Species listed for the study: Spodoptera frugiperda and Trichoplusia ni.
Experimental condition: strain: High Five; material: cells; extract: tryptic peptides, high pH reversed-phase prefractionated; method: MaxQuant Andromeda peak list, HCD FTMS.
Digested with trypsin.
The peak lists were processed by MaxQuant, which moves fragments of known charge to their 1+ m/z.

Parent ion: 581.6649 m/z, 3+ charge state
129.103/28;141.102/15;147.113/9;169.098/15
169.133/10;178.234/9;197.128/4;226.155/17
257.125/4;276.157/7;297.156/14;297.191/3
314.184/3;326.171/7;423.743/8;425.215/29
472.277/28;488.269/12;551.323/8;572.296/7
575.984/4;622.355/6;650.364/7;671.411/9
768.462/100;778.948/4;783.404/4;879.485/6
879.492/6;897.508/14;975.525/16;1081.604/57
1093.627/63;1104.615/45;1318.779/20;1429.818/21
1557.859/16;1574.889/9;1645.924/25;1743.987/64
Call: PAQQPKPVEPAKPVEK, 99%
PTMs: none; Calculated monoisotopic mass: 1741.9727 Da; Share of listed intensity explained: 73%; Bond coverage: 11 of 15; Measured neutral mass: 1741.973 Da; Stretches of unproven order: P5-K6, P7-V8, A11-K12, P13-V14
Ion assignments: 129.103 -> y1-H2O, 141.102 -> a2, 147.113 -> y1, 169.098 -> b2, 169.133 -> int PV-CO, 197.128 -> int PV, 226.155 -> int PK, 257.125 -> int QQ, 276.157 -> y2, 297.156 -> b3, 297.191 -> int PAK, 326.171 -> int PVE, 423.743 -> b8 2+, 425.215 -> b4, 472.277 -> y4, 488.269 -> b9 2+, 551.323 -> int PKPVE, 575.984 -> parent-NH3 3+, 622.355 -> int PVEPAK, 650.364 -> b6, 671.411 -> y6, 768.462 -> y7, 778.948 -> y14-H2O 2+, 879.492 -> y8-H2O, 897.508 -> y8, 975.525 -> b9, 1093.627 -> y10, 1318.779 -> y12, 1429.818 -> y13-NH3, 1557.859 -> y14-NH3, 1574.889 -> y14, 1645.924 -> y15